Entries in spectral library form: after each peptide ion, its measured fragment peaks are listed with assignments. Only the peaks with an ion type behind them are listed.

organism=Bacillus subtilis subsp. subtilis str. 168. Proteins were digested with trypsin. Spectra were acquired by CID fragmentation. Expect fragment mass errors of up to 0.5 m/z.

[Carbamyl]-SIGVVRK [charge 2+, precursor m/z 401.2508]
279.71	4	y5(2+)
301.10	9	b3
336.30	14	y6(2+)
392.38	100	parent-H2O(2+)
501.39	5	y4
558.37	35	y5
559.40	5	y5+i
655.44	5	b6
671.51	2	y6
Estimated confidence: 90%